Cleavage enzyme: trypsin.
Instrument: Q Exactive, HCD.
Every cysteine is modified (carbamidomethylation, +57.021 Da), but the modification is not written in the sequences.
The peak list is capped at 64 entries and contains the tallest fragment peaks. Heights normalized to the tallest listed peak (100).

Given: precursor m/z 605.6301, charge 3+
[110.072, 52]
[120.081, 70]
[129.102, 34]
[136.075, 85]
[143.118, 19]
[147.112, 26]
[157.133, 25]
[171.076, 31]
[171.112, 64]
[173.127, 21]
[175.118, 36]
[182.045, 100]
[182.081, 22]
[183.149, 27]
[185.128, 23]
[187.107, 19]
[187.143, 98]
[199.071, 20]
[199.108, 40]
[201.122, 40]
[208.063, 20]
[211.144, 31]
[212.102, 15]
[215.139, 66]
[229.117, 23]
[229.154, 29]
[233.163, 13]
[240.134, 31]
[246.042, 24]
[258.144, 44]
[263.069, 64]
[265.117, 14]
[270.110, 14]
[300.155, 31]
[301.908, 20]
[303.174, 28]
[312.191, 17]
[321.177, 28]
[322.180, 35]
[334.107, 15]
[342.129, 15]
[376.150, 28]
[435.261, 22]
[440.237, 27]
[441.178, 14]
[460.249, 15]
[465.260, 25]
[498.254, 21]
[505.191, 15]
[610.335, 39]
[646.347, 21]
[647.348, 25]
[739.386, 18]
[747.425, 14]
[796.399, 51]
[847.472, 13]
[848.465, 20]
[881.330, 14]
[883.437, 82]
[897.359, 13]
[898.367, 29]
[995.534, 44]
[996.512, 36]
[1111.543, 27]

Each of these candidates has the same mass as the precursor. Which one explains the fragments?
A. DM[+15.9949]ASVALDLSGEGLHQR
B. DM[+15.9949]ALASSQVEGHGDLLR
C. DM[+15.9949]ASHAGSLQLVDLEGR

DM[+15.9949]ASVALDLSGEGLHQR, option A. Matching b and y ions: 11 for A, 4 for B and 4 for C.

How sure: 0.99
Fragment annotation:
110.072: Imm-H
175.118: y1
199.071: b2-CH4SO
240.134: internal ASV-H2O
258.144: internal ASV
263.069: b2
270.110: b3-CH4SO
300.155: internal ALD
303.174: y2
334.107: b3
440.237: y3
610.335: y5
739.386: y6
796.399: y7
883.437: y8
996.512: y9
1111.543: y10